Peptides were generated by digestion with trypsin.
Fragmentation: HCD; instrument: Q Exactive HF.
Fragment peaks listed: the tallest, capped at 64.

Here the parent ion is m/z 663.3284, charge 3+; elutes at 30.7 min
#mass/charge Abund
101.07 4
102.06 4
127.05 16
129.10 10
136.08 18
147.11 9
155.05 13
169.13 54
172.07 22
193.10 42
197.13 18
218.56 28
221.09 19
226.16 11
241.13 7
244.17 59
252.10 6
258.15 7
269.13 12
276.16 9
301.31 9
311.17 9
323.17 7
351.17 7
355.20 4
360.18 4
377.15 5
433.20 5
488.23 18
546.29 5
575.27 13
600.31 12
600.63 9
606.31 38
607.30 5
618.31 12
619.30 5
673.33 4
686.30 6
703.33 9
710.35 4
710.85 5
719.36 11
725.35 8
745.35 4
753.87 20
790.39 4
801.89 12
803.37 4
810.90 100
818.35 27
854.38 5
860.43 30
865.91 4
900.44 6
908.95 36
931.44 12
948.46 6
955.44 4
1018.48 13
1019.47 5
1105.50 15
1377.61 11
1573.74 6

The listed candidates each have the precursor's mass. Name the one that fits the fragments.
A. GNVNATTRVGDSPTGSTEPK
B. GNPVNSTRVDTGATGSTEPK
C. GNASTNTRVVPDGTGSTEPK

Candidate B. How many b and y ions does each candidate match? 8 for A, 14 for B and 7 for C.

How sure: confident
Annotation:
mz,ion
102.06,imm. E
129.10,y1-H2O
147.11,y1
155.05,b2-NH3
169.13,int PV-CO
172.07,b2
197.13,int PV
226.16,y2-H2O
241.13,a3
244.17,y2
252.10,b3-NH3
269.13,b3
311.17,int NPV
351.17,b4-NH3
355.20,y3-H2O
360.18,y7^2+
606.31,y18^3+
618.31,y6
710.35,y14^2+
710.85,y14^2+ isotope
719.36,y7
753.87,y15^2+
790.39,y8
801.89,y16-H2O^2+
810.90,y16^2+
860.43,y17^2+
900.44,y18-NH3^2+
908.95,y18^2+
931.44,y10-NH3
948.46,y10